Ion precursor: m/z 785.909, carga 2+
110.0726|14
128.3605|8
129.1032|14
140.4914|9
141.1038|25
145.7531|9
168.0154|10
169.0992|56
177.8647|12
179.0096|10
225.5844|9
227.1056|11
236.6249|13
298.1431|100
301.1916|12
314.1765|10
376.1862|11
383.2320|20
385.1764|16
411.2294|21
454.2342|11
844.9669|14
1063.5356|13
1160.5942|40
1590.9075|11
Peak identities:
ion	m/z
b3	298.1431
b2	169.0992
y11	1160.5942
a2	141.1038
b4	411.2294
a4	383.2320
int(PEGT)	385.1764
y1-H2O	129.1032
y10	1063.5356
y3	376.1862
int(PE)	227.1056
int(AEL)	314.1765
Best hit: PAELPEGTSLTVDNK (prob. 0.90)
Mods: none; Monoisotopic mass: 1569.7886 Da; Bonds covered: 5 of 14; Protein match: Transcriptional activator protein Pur-alpha (PURA, Q00577); Location: 215-229; Species: Homo sapiens

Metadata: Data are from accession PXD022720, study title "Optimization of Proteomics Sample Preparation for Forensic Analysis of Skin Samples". Source organism: Homo sapiens. The study optimizes protein extraction and tryptic digestion of pooled human epidermal skin for forensic proteomics. Conditions compare surfactants (RapiGest vs ProteaseMAX, at two concentrations), digestion time (3 vs 16 hours) and digestion temperature (37 vs 50 °C). Conditions of this sample: material: epidermal skin (pooled from donors); extract: ProteaseMAX surfactant; time: 16 h trypsin digestion; digestion temperature: 37 °C. Proteins were subjected to digestion with trypsin. Instrument of acquisition: Q Exactive.